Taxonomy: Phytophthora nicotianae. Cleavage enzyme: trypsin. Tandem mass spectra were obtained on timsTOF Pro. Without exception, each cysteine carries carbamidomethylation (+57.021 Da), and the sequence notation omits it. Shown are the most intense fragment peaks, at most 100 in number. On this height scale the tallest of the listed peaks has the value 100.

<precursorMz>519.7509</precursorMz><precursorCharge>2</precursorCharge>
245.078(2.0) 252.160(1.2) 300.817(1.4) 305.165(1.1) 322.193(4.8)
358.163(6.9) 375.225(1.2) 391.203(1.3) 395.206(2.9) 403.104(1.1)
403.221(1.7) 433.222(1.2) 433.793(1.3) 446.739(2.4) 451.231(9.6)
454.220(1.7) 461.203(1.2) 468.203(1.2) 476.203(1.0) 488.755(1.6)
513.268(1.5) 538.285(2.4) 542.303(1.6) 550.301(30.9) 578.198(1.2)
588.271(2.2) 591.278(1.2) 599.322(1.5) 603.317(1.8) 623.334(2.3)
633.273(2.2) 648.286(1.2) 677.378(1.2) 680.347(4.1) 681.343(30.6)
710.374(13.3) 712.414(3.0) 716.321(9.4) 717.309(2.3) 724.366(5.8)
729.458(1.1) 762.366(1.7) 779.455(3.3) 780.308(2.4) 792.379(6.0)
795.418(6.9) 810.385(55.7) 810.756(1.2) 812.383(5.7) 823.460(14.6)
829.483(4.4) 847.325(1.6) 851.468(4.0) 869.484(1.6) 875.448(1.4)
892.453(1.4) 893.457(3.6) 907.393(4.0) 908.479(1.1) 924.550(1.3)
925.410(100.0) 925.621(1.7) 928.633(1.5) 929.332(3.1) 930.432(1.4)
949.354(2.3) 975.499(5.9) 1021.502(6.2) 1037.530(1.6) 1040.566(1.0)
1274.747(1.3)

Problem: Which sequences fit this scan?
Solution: IDEMVEFR
Estimated confidence: 0.99
Next best: -

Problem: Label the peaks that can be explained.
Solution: 322.193 = y2, 451.231 = y3, 550.301 = y4, 681.343 = y5, 810.385 = y6, 925.410 = y7, 358.163 = b3, 588.271 = b5, 717.309 = b6, 305.165 = y2-NH3, 433.222 = y3-H2O, 792.379 = y6-H2O, 907.393 = y7-H2O, 245.078 = internal-DE

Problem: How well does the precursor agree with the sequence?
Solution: Against the calculated m/z of 519.7499, the error is +2.0 ppm.

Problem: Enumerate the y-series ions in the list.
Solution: y2, y3, y4, y5, y6 and y7.

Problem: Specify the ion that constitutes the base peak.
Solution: m/z 925.410 is due to y7, that is, the last 7 residues (DEMVEFR), charge 1+.

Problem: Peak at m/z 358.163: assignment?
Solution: The peak at m/z 358.163 is b3: the first 3 residues (IDE), charge 1+.